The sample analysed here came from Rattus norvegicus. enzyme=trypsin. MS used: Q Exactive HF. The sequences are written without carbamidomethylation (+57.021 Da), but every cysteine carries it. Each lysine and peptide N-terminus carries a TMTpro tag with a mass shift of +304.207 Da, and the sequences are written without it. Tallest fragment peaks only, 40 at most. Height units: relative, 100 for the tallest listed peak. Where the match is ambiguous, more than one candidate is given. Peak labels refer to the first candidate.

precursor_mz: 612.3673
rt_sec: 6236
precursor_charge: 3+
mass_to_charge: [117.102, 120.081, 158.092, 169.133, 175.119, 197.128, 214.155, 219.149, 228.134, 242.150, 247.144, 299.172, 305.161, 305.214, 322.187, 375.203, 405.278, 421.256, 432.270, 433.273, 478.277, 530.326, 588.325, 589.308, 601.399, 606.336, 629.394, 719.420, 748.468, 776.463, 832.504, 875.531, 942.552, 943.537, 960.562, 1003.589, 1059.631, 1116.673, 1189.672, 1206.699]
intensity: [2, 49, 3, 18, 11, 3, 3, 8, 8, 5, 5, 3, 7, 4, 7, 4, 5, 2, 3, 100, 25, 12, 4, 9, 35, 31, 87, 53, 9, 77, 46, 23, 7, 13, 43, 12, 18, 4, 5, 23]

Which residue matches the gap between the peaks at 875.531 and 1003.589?
Here the gap is 128.058, a match for glutamine (Q) with its residue mass of 128.059.

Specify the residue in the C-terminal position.
R, that is, arginine.

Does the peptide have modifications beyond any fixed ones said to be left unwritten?
Negative.

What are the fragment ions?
{"y1 +R": 175.119, "y2 +F": 322.187, "y3 +V": 421.256, "y4 +G": 478.277, "y5 +Q": 606.336, "y6 +L": 719.420, "y7 +L": 832.504, "y8 +Q": 960.562, "y9 +V": 1059.631, "y10 +F": 1206.699, "b1 +Q": 433.273, "b2 +P": 530.326, "b3 +V": 629.394, "b4 +F": 776.463, "b5 +V": 875.531, "b6 +Q": 1003.589, "b7 +L": 1116.673, "y1-NH3": 158.092, "y2-NH3": 305.161, "y5-NH3": 589.308, "y8-NH3": 943.537, "y10-NH3": 1189.672, "a1": 405.278, "a3": 601.399, "a4": 748.468, "int. PV-CO": 169.133, "int. PV": 197.128, "int. QL-CO": 214.155, "int. VF-CO": 219.149, "int. VQ": 228.134, "int. QL": 242.150, "int. VF": 247.144, "int. LQG": 299.172, "int. FVQ": 375.203, "F immonium": 120.081, "tag ion": 305.214}

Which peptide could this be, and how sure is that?
QPVFVQLLQGVFR
Confidence: 99%

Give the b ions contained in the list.
b1, b2, b3, b4, b5, b6 and b7.

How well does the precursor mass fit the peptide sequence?
We calculate m/z 612.3669, so the error is +0.6 ppm.

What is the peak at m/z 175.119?
The identity of the m/z 175.119 peak is y1: the last residue (R), charge 1+.